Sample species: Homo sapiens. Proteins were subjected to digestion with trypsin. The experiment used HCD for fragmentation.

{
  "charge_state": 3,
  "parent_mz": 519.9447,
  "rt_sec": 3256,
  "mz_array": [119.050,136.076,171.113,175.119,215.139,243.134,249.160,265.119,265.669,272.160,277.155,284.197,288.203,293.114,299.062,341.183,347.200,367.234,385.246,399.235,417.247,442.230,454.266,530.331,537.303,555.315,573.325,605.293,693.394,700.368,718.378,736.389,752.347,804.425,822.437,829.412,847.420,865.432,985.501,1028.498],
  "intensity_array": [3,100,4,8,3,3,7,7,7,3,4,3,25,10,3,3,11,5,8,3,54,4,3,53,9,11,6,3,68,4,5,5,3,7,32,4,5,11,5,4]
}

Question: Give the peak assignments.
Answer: 136.076 (Y immonium), 171.113 (b2), 175.119 (y1), 215.139 (int IT), 243.134 (int LE), 249.160 (int YL-CO), 265.119 (int TY), 265.669 (y4++), 272.160 (int GIT), 277.155 (int YL), 284.197 (b3), 288.203 (y2), 293.114 (int YE), 347.200 (y5++), 367.234 (b4-H2O), 385.246 (b4), 399.235 (y3-H2O), 417.247 (y3), 454.266 (b5-H2O), 530.331 (y4), 555.315 (b6-H2O), 573.325 (b6), 693.394 (y5), 718.378 (b7-H2O), 736.389 (b7), 804.425 (y6-H2O), 822.437 (y6), 847.420 (b8-H2O), 865.432 (b8), 985.501 (y7), 1028.498 (b9)

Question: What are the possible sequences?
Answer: LGITSTYEYLELR, 99%

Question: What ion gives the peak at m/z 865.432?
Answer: What appears at m/z 865.432 is b8, namely the first 8 residues (LGITSTYE), charge 1+.